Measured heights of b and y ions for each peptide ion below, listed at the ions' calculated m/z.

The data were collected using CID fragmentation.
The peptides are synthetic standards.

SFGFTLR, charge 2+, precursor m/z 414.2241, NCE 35
175.119 1 y1
235.108 35 b2
288.203 3 y2
292.129 6 b3
297.174 1 y5++
370.708 3 y6++
389.251 9 y3
439.198 4 b4
536.319 6 y4
540.245 1 b5
593.341 100 y5
653.329 1 b6
740.409 1 y6

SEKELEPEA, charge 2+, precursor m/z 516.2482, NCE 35
217.082 5 b2
219.098 3 y2
316.150 83 y3
345.177 1 b3
358.677 1 b6++
407.203 5 b7++
408.211 1 y7++
445.193 18 y4
471.724 49 b8++
472.732 1 y8++
474.219 1 b4
558.277 1 y5
587.304 29 b5
687.320 2 y6
716.346 100 b6
813.399 2 b7
815.415 13 y7
942.441 2 b8
944.457 1 y8

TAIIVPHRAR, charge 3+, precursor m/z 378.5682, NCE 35
173.092 10 b2
175.119 1 y1
246.156 1 y2
270.162 1 y4++
286.176 3 b3
318.688 1 y5++
368.222 6 y6++
399.260 1 b4
402.257 1 y3
424.764 33 y7++
444.774 1 b8++
481.306 100 y8++
498.329 1 b5
516.825 5 y9++
539.316 1 y4
595.381 1 b6
636.369 1 y5
732.440 1 b7
848.521 1 y7
888.541 1 b8

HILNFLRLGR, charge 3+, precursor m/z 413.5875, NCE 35
173.116 1 y3++
175.119 1 y1
182.621 1 b3++
232.140 1 y2
251.150 19 b2
251.166 19 y4++
307.708 1 y5++
313.176 1 b5++
345.224 3 y3
364.234 1 b3
381.243 1 y6++
438.264 4 y7++
447.769 1 b7++
478.277 2 b4
494.806 100 y8++
501.326 1 y4
504.311 1 b8++
532.822 1 b9++
551.348 88 y9++
614.410 1 y5
625.346 3 b5
738.430 1 b6
761.478 1 y6
875.521 1 y7

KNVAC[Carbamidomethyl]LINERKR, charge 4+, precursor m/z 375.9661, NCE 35
122.076 1 b2++
152.111 1 y2++
153.777 1 y3+++
175.119 13 y1
207.129 4 b4++
230.161 3 y3++
243.145 3 b2
272.500 8 y6+++
287.144 16 b5++
294.682 2 y4++
303.214 10 y2
310.194 11 y7+++
342.214 27 b3
343.686 13 b6++
351.704 37 y5++
363.538 46 y8+++
387.217 8 y9+++
400.217 10 b10+++
400.228 10 b7++
408.246 100 y6++
413.251 29 b4
420.240 7 y10+++
457.250 10 b8++
458.254 10 y11+++
459.315 5 y3
464.788 99 y7++
544.803 41 y8++
573.281 22 b5
580.322 6 y9++
588.358 1 y4
599.822 1 b10++
686.365 4 b6
702.401 1 y5
799.449 1 b7

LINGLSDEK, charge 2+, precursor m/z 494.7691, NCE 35
147.113 1 y1
227.175 26 b2
276.155 8 y2
296.153 1 y5++
324.664 1 y6++
341.218 6 b3
381.685 3 y7++
391.182 3 y3
398.240 3 b4
478.214 10 y4
511.324 3 b5
591.298 4 y5
598.356 1 b6
648.320 13 y6
713.383 9 b7
762.363 100 y7
842.425 2 b8
875.447 3 y8

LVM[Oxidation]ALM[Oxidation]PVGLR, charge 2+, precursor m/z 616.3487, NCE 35
175.119 1 y1
213.160 3 b2
271.176 1 y5++
288.203 5 y2
345.224 26 y3
360.195 12 b3
401.236 1 y7++
431.232 12 b4
436.755 1 y8++
444.293 8 y4
510.272 100 y9++
541.346 67 y5
544.316 22 b5
559.807 7 y10++
688.381 48 y6
691.352 46 b6
788.404 1 b7
801.465 21 y7
872.502 30 y8
887.473 18 b8
944.494 3 b9
1019.538 15 y9
1057.578 9 b10

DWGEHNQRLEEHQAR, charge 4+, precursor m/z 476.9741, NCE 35
171.096 1 y4+++
175.119 1 y1
214.110 1 y5+++
246.156 1 y2
256.140 2 y4++
257.124 1 y6+++
302.114 4 b2
313.122 1 b5++
320.662 2 y5++
346.853 1 y8+++
359.135 1 b3
370.143 1 b6++
374.215 3 y3
385.183 1 y6++
389.539 1 y9+++
422.527 1 b10+++
434.173 1 b7++
441.725 1 y7++
465.541 4 b11+++
473.240 1 y11+++
488.178 1 b4
511.227 3 b12+++
511.274 3 y4
512.223 1 b8++
516.254 1 y12+++
519.776 1 y8++
535.261 100 y13+++
553.913 1 b13+++
568.765 1 b9++
583.805 1 y9++
597.287 2 y14+++
625.237 1 b5
633.286 5 b10++
640.826 4 y10++
697.808 2 b11++
766.337 1 b12++
769.359 1 y6
773.877 1 y12++
802.388 1 y13++
830.367 1 b13++
865.885 1 b14++
867.338 1 b7
882.443 1 y7
1023.439 1 b8
1265.566 1 b10

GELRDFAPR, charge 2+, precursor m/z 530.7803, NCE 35
175.119 2 y1
187.071 1 b2
245.642 1 y4++
272.172 4 y2
286.145 1 b5++
300.155 1 b3
303.156 1 y5++
343.209 2 y3
359.680 1 b6++
381.206 1 y6++
395.198 1 b7++
437.748 100 y7++
443.725 1 b8++
456.257 2 b4
490.277 37 y4
502.270 1 y8++
571.283 29 b5
605.304 7 y5
718.352 2 b6
761.405 1 y6
789.389 10 b7
874.489 1 y7
886.442 2 b8

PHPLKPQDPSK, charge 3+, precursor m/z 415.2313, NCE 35
147.113 1 y1
166.102 4 y3++
223.132 1 b4++
223.616 1 y4++
234.145 1 y2
235.119 34 b2
287.179 1 b5++
287.645 1 y5++
331.198 19 y3
332.172 3 b3
336.172 1 y6++
400.219 2 y7++
445.256 1 b4
446.225 1 y4
456.761 1 y8++
457.248 29 b8++
505.287 100 y9++
505.775 100 b9++
549.291 2 b10++
573.817 1 y10++
574.283 1 y5
670.404 1 b6
671.336 3 y6
798.462 1 b7
799.431 1 y7
912.515 1 y8
913.489 1 b8
1009.568 1 y9

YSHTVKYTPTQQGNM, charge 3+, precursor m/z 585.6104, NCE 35
245.108 1 b4++
251.103 2 b2
264.101 6 y2
294.642 1 b5++
321.123 8 y3
358.690 2 b6++
388.162 2 b3
440.222 5 b7++
449.181 17 y4
489.209 4 b4
490.745 58 b8++
539.272 4 b9++
577.240 9 y5
588.278 3 b5
589.796 3 b10++
633.811 1 y11++
653.825 49 b11++
678.288 5 y6
684.335 1 y12++
716.373 2 b6
717.854 100 b12++
746.365 50 b13++
752.864 1 y13++
775.340 22 y7
796.380 16 y14++
876.388 2 y8
879.436 1 b7
980.484 4 b8
1039.451 1 y9
1167.546 1 y10
1178.584 1 b10
1306.643 1 b11

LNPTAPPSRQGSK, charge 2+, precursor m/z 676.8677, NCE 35
228.134 3 b2
234.145 1 y2
291.166 1 y3
325.187 1 b3
380.209 1 y7++
419.225 2 y4
426.235 2 b4
428.735 5 y8++
464.254 6 y9++
467.759 1 b9++
497.272 9 b5
560.299 1 b11++
563.304 100 y11++
575.326 2 y5
594.325 1 b6
603.815 2 b12++
620.326 6 y12++
662.358 2 y6
691.377 1 b7
759.411 3 y7
778.409 1 b8
856.464 87 y8
927.501 9 y9
934.510 1 b9
1028.548 4 y10
1062.569 1 b10
1119.591 1 b11
1125.601 7 y11
1206.623 1 b12